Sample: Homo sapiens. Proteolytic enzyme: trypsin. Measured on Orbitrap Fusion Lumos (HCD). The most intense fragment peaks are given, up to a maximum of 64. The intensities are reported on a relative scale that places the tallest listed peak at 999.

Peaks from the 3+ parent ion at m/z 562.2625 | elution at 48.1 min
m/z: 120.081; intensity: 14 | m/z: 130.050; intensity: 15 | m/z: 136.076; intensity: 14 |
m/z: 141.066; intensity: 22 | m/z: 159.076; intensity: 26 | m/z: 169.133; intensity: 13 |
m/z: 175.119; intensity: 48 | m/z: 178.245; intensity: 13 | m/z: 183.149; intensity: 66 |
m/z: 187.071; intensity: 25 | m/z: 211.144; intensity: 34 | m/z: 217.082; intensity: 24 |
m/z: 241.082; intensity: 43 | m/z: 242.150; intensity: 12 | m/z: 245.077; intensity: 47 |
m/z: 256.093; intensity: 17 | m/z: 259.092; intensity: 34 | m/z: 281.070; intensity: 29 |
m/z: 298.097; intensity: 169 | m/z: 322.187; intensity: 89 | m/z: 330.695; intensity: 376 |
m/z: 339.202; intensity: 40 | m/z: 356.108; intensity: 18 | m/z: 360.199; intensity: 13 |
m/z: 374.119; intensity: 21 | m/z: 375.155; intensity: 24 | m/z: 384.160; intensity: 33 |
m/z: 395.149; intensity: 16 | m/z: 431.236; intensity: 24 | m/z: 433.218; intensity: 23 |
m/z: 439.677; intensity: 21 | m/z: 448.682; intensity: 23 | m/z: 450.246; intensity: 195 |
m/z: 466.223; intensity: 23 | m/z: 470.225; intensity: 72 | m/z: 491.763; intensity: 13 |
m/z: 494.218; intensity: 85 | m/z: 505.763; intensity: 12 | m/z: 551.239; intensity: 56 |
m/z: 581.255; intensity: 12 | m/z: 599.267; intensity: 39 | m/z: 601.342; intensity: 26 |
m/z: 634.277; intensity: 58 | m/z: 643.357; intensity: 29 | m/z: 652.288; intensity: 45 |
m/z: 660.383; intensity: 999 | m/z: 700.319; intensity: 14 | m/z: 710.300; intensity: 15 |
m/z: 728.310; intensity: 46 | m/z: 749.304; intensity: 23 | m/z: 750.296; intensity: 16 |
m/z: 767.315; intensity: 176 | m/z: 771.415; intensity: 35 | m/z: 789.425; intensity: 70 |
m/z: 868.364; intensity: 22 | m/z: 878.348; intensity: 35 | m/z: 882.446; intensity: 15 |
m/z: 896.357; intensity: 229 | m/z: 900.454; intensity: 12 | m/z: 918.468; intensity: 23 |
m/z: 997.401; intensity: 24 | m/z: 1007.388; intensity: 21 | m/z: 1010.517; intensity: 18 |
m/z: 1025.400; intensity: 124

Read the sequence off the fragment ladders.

Precursor: m/z 562.2625; charge: 3+; neutral mass: 1683.766 Da.

Reading the y ions from the C-terminus, with water plus a proton (19.018) as the start:
y1 175.119: +156.101 = R
y2 322.187: +147.068 = F
y3 450.246: +128.059 = Q
y5 660.383: +210.137 = a mass that would fit L/I + P
y6 789.425: +129.042 = E
y7 918.468: +129.043 = E
MH+ minus the last y ion: 766.30 = a gap of unknown composition

b ladder from the N-terminus, baseline proton = 1.007:
b2 298.097: +297.090 = a mass that would fit C(+57.02) + H
b3 395.149: +97.052 = P
b4 494.218: +99.069 = V
b5 551.239: +57.021 = G
b6 652.288: +101.049 = T
b7 767.315: +115.027 = D
b8 896.357: +129.042 = E
b9 1025.400: +129.043 = E

Sequence with mass gaps: [297.090]PVGTDEE[210.137]QFR.

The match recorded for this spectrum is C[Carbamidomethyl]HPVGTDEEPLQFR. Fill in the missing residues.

Gap 297.090 -> C[Carbamidomethyl]H (297.090)
Gap 210.137 -> PL (210.137)
Calculated mass 1683.768 Da; observed 1683.766 Da.

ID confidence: 0.99
Fragment ions: y(5) 660.383, y(5)^2 330.695, b(8) 896.357, y(3) 450.246, b(7) 767.315, b(2) 298.097, b(9) 1025.400, y(2) 322.187, b(4) 494.218, internal PVGTD 470.225, y(6) 789.425, internal PL-CO 183.149, b(6)-H2O 634.277, b(5) 551.239, y(1) 175.119, internal DE 245.077, b(6) 652.288, internal EE-H2O 241.082, internal PLQ 339.202, internal PVGTDE 599.267, y(6)-H2O 771.415, b(8)-H2O 878.348, internal EE 259.092, internal PL 211.144, b(7)^2 384.160, y(5)-NH3 643.357, internal GT 159.076, internal TD 217.082, a(9) 997.401, b(7)-H2O^2 375.155, y(3)-NH3 433.218, b(8)^2 448.682, b(7)-H2O 749.304, y(7) 918.468, a(4) 466.223, a(8) 868.364, internal GT-H2O 141.066, b(9)-H2O 1007.388, b(8)-H2O^2 439.677, internal DEE 374.119, internal DEE-H2O 356.108, b(3) 395.149, imm F 120.081, y(7)-H2O 900.454, internal LQ 242.150